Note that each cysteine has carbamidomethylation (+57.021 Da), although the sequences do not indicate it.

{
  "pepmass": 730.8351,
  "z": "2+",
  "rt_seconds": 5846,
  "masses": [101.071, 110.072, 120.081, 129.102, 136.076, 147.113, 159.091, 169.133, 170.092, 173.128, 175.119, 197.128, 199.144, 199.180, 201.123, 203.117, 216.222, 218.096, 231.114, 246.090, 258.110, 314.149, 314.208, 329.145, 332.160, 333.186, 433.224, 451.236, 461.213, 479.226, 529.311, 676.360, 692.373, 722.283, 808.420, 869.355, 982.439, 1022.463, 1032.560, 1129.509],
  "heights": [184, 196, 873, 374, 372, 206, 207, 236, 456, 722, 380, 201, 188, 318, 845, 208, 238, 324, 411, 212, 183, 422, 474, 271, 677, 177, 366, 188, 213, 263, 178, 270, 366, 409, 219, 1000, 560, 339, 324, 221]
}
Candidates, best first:
1) [Delta:H(2)C(2)]-FGTFLFNCDSAR (0.85)
Precursor error: +0.1 ppm | Explained intensity: 42% | Bonds covered: 7 of 11 | From protein: Myotubularin (Mtm1, Q9Z2C5) | Observed mass: 1459.656 Da | Stretches of unproven order: F1-G2, N7-D9, S10-A11
Marked peaks: 120.081 is F immonium | 175.119 is y1 | 203.117 is a2 | 231.114 is b2 | 314.149 is b3-H2O | 332.160 is b3 | 333.186 is y3 | 451.236 is a4 | 461.213 is b4-H2O | 479.226 is b4 | 722.283 is y6 | 869.355 is y7 | 982.439 is y8 | 1129.509 is y9

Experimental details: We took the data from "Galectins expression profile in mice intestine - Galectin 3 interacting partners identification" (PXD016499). organism=Mus musculus. Experimental condition: strain: C57BL/6; material: jejunum enterocytes. Enzymatic digestion was performed using trypsin. Peptides were fragmented with HCD.